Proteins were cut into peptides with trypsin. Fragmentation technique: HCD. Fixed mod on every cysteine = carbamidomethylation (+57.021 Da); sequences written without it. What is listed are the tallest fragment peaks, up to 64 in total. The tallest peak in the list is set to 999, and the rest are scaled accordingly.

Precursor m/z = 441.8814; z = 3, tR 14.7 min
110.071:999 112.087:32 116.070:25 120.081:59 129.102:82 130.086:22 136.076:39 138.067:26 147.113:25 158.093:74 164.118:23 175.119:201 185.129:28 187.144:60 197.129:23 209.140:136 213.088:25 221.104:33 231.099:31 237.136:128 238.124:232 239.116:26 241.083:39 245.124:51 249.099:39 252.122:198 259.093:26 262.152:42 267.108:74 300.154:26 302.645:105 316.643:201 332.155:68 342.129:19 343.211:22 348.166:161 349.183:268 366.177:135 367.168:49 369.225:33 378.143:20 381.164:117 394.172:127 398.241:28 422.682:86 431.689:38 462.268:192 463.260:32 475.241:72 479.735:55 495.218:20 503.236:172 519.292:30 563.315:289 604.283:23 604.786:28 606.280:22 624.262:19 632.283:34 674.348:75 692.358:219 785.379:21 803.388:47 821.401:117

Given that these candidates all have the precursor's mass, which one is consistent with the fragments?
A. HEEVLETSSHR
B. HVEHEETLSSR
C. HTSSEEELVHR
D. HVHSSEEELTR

Answer: B, HVEHEETLSSR.

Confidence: high, 99%
Ion assignments: 110.071 (immonium H), 112.087 (immonium R-NH3), 158.093 (y1-NH3), 175.119 (y1), 209.140 (a2), 213.088 (internal ET-H2O), 231.099 (internal ET), 237.136 (b2), 239.116 (internal EH-CO), 241.083 (internal EE-H2O), 245.124 (y2-NH3), 249.099 (internal EH-H2O), 252.122 (b4++), 259.093 (internal EE), 262.152 (y2), 267.108 (internal EH), 316.643 (b5++), 332.155 (y3-NH3), 348.166 (b3-H2O), 349.183 (y3), 366.177 (b3), 381.164 (b6++), 422.682 (b7-H2O++), 431.689 (b7++), 462.268 (y4), 475.241 (a4), 479.735 (y8++), 495.218 (internal VEHE), 503.236 (b4), 563.315 (y5), 604.283 (a5), 632.283 (b5), 674.348 (y6-H2O), 692.358 (y6), 803.388 (y7-H2O), 821.401 (y7)